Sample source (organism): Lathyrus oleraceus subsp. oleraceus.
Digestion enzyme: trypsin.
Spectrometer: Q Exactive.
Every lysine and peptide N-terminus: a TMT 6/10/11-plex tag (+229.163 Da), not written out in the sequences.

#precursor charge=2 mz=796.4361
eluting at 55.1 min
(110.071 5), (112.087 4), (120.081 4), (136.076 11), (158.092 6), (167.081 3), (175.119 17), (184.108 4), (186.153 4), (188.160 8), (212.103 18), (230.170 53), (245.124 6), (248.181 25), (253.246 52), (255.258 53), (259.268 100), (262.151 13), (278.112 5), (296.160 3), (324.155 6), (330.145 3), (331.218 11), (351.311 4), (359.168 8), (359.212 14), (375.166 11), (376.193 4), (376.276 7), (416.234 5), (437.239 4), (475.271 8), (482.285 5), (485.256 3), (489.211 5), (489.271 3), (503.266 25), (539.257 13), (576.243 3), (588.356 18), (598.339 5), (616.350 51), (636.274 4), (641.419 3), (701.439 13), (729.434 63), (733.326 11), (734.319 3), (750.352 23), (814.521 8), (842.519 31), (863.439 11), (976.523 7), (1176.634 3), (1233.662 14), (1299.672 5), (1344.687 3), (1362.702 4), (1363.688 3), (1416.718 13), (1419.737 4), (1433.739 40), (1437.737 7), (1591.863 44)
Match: EGSLLLPNYNSR
Reliability: confident
Alternatives: none in contention
Intensity explained: 57%
Peak labels:
| m/z | ion |
|---|---|
| 729.434 | b(5) |
| 230.170 | intact tag |
| 616.350 | b(4) |
| 1591.863 | p |
| 842.519 | b(6) |
| 503.266 | b(3) |
| 750.352 | y(6) |
| 588.356 | a(4) |
| 175.119 | y(1) |
| 359.212 | b(1) |
| 1233.662 | y(11) |
| 701.439 | a(5) |
| 262.151 | y(2) |
| 539.257 | y(4) |
| 331.218 | a(1) |
| 136.076 | imm. Y |
| 863.439 | y(7) |
| 733.326 | y(6)-NH3 |
| 375.166 | internal-PNY |
| 359.168 | y(3)-NH3 |
| 814.521 | a(6) |
| 475.271 | a(3) |
| 976.523 | y(8) |
| 245.124 | y(2)-NH3 |
| 158.092 | y(1)-NH3 |
| 416.234 | b(2) |
| 489.211 | internal-PNYN |
| 598.339 | b(4)-H2O |
| 112.087 | imm. R-NH3 |
| 636.274 | y(5)-NH3 |
| 376.193 | y(3) |
| 485.256 | b(3)-H2O |
| 576.243 | internal-PNYNS |
| 1176.634 | y(10) |